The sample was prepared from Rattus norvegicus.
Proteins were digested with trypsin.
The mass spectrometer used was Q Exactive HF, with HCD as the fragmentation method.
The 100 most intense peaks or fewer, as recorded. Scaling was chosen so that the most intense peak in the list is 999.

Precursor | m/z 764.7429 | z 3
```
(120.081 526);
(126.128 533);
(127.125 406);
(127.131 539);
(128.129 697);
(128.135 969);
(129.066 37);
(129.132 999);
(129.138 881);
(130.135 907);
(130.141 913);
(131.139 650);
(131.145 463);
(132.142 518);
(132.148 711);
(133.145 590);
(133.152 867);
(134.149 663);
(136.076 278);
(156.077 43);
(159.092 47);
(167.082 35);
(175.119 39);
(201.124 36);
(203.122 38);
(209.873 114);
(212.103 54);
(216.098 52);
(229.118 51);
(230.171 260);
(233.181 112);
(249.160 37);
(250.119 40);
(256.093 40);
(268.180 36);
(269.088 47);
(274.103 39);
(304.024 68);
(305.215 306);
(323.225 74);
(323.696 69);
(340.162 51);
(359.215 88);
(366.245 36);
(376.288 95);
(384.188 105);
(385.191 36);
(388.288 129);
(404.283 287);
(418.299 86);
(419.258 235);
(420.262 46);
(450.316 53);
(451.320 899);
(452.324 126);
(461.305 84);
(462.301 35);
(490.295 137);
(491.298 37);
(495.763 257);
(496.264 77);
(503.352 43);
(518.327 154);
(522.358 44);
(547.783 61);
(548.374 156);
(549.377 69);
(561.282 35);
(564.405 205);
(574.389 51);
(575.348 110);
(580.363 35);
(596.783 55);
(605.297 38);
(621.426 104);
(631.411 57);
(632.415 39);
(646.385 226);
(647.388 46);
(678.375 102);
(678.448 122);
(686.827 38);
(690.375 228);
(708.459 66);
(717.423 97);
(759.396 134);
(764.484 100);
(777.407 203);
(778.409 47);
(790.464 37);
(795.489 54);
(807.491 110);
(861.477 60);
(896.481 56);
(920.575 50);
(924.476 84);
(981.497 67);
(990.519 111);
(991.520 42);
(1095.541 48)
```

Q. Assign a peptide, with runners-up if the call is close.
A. [TMTpro]-VGNDSFGNNYIENLK[TMTpro]
Probability correct: 99%
Alternatives: nothing close

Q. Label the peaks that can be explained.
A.
- imm(F), 120.081
- reporter ion, 126.128
- reporter ion, 127.125
- reporter ion, 127.131
- reporter ion, 128.129
- reporter ion, 128.135
- reporter ion, 129.132
- reporter ion, 129.138
- reporter ion, 130.135
- reporter ion, 130.141
- reporter ion, 131.139
- reporter ion, 131.145
- reporter ion, 132.142
- reporter ion, 132.148
- reporter ion, 133.145
- reporter ion, 133.152
- reporter ion, 134.149
- imm(Y), 136.076
- cleaved tag, 305.215
- a(1), 376.288
- b(1), 404.283
- y(1), 451.320
- y(1) isotope, 452.324
- b(2), 461.305
- y(2), 564.405
- b(3), 575.348
- y(3), 678.448
- b(4), 690.375
- b(5)-H2O, 759.396
- b(5), 777.407
- b(5) isotope, 778.409
- y(4)-NH3, 790.464
- y(4), 807.491
- a(6), 896.481
- y(5), 920.575
- b(6), 924.476
- b(7), 981.497
- b(8), 1095.541

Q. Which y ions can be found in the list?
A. y1, y2, y3, y4 and y5.